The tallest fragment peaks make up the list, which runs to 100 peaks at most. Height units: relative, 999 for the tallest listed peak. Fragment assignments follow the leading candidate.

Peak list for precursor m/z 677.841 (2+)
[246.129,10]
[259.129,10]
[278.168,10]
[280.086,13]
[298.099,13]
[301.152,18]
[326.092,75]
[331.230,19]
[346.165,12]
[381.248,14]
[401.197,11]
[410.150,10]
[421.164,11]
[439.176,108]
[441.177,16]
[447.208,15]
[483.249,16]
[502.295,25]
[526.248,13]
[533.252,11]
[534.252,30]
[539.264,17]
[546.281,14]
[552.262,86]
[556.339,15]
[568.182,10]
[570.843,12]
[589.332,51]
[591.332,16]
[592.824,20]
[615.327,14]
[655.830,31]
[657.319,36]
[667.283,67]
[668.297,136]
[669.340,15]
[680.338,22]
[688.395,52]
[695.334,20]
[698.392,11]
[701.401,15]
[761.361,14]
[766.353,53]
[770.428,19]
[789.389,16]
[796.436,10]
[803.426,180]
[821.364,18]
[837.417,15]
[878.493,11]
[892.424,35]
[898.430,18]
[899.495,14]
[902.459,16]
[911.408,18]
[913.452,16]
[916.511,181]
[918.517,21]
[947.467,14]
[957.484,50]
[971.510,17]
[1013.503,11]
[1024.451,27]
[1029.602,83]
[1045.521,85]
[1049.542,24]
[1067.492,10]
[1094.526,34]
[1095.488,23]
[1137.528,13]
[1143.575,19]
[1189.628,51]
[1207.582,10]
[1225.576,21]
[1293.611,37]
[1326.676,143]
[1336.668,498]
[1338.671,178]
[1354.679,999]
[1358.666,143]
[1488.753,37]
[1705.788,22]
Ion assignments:
m/z 298.099: a2
m/z 326.092: b2
m/z 331.230: y3
m/z 421.164: b3-18
m/z 439.176: b3
m/z 502.295: y5
m/z 534.252: b4-18
m/z 552.262: b4
m/z 589.332: y6
m/z 667.283: b5
m/z 669.340: prec-17^2+
m/z 688.395: y7
m/z 766.353: b6
m/z 803.426: y8
m/z 899.495: y9-17
m/z 916.511: y9
m/z 1024.451: b9
m/z 1029.602: y10
m/z 1067.492: a10
m/z 1095.488: b10
m/z 1189.628: y11
m/z 1354.679: prec
Assignment: (fo)-HC(cam)ILDVSGNAIK 85%
Calculated mass: 1353.6711 Da; Intensity explained: 50%; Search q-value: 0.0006; Residues the ladder does not order: G8-N9, I11-K12

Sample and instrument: This one is from Mus musculus. Peptides were generated by digestion with trypsin. Instrument for these spectra: timsTOF Pro.